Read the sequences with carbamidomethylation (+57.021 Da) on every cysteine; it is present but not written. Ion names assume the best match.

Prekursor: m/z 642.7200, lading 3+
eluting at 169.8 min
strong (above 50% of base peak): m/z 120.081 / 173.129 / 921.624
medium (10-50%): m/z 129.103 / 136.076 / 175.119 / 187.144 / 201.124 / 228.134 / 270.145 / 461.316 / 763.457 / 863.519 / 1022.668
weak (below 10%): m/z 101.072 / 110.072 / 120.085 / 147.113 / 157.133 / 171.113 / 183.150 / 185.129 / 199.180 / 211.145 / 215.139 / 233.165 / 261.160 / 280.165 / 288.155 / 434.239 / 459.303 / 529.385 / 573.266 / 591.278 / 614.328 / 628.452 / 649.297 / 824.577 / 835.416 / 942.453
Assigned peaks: 173.129 [a2]; 120.081 [Imm-F]; 921.624 [y8]; 461.316 [y8++]; 201.124 [b2]; 129.103 [y1-H2O]; 863.519 [y16++]; 763.457 [y14++]; 1022.668 [y9]; 228.134 [int. LGG]; 270.145 [b3-H2O]; 187.144 [int. IT-CO]; 824.577 [y7]; 171.113 [int. LG]; 529.385 [y4]; 288.155 [b3]; 628.452 [y5]; 147.113 [y1]; 215.139 [int. IT]
First choice: TVSLGGFEITPPVVLRLK
P(correct): 0.99
PTMs: none; Chemical formula: C90H152N22O24; Calculated mass: 1925.1350 Da; Precursor mass error: +1.7 ppm; Matched intensity: 79%; Cleavages seen: 9 of 17; Protein: Nucleophosmin (NPM1, P06748); Taxon: Homo sapiens; Measured neutral mass: 1925.138 Da; Order not shown by the fragments: T1-V2, G5-I9, P12-V13, L15-L17

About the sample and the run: The sample comes from Homo sapiens. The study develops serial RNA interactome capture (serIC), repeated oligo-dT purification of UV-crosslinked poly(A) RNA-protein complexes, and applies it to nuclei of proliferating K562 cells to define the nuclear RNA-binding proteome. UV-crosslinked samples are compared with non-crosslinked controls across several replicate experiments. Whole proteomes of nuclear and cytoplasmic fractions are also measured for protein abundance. Conditions of this sample: strain: K562; material: nuclear fraction; extract: total protein; method: nanoLC-MS/MS Q Exactive Plus, data-dependent. Tandem mass spectra were obtained by HCD.